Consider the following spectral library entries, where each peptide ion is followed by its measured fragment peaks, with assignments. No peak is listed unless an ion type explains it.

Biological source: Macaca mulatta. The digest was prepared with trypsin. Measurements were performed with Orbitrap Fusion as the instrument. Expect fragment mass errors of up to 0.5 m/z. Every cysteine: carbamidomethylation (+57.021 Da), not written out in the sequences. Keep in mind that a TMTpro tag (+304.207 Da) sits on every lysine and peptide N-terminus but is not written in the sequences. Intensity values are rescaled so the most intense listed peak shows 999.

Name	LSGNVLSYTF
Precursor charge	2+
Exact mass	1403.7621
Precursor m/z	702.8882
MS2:
267.10[145] (y2+)
418.31[64] (b1+)
430.17[101] (y3+)
499.21[91] (y4-H2O+)
517.23[164] (y4+)
630.26[140] (y5+)
631.28[41] (y5+ isotope)
693.88[999] (prec-H2O++)
775.45[243] (b5+)
888.56[403] (b6+)
889.55[82] (b6+ isotope)
957.60[143] (b7-H2O+)
975.63[284] (b7+)
976.58[60] (b7+ isotope)
1138.64[723] (b8+)
1139.63[196] (b8+ isotope)
How sure: secure, 98%

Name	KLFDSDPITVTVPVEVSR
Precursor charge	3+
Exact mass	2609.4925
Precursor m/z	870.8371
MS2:
499.32[32] (b3++)
556.85[216] (b4++)
657.85[999] (b6++)
686.41[185] (y6+)
687.38[70] (y6+ isotope)
762.93[134] (b8++)
785.48[48] (y7+)
886.54[112] (y8+)
887.61[81] (y8+ isotope)
904.64[87] (b11-H2O++)
1086.61[121] (y10+)
1087.47[59] (y10+ isotope)
1296.77[509] (y12+)
1297.77[314] (y12+ isotope)
1314.78[30] (b6+)
1498.84[108] (y14+)
1499.82[62] (y14+ isotope)
How sure: secure, 99%

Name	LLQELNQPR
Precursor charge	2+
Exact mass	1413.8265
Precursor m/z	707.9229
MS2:
390.27[197] (a1+)
418.30[419] (b1+)
513.28[74] (b2-H2O+)
514.21[108] (y4+)
531.33[339] (b2+)
627.34[613] (y5+)
659.34[238] (b3+)
698.82[213] (prec-H2O++)
756.31[199] (y6+)
757.17[87] (y6+ isotope)
760.43[141] (a4+)
788.42[615] (b4+)
884.42[398] (y7+)
885.30[100] (y7+ isotope)
901.54[243] (b5+)
997.53[999] (y8+)
998.49[266] (y8+ isotope)
1015.55[171] (b6+)
1143.64[473] (b7+)
1144.63[102] (b7+ isotope)
How sure: secure, 99%